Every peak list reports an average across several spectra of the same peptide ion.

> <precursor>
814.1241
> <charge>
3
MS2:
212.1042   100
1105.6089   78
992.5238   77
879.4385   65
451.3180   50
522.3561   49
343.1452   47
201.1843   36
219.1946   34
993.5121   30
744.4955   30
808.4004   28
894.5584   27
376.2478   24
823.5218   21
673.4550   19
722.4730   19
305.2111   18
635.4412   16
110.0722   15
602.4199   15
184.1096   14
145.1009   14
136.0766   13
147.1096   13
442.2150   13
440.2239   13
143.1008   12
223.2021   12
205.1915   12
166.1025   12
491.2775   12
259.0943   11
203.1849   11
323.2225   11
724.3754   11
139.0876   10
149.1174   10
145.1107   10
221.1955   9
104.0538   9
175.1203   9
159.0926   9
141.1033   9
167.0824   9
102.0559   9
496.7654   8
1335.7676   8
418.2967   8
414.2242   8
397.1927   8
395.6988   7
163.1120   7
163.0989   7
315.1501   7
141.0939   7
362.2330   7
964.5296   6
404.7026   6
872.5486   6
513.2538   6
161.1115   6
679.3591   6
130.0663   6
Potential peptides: {"[iTRAQ8plex]-GESTEALLPNMVATSLAK[iTRAQ8plex]": 0.99}
PTMs: an iTRAQ 8-plex tag on the N-terminus and an iTRAQ 8-plex tag on K18
Chemical formula: C92[13C]14H182N26[15N]2O34S
Protein: Glycine--tRNA ligase beta subunit (glyS, P00961)
Order taken from the database: S3-T4, P9-V12
Peak annotations:
- 102.0559: immonium E
- 104.0538: immonium M
- 305.2111: whole tag
- 343.1452: int(PNM)
- 362.2330: b1
- 442.2150: int(PNMV)
- 451.3180: y1
- 491.2775: b2
- 513.2538: int(PNMVA)
- 522.3561: y2
- 635.4412: y3
- 679.3591: b4
- 722.4730: y4
- 808.4004: b5
- 823.5218: y5
- 879.4385: b6
- 894.5584: y6
- 964.5296: a7
- 992.5238: b7
- 993.5121: b7 isotope
- 1105.6089: b8
- 1335.7676: y10

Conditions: The sample under study is from Escherichia coli. The fragmentation method was HCD.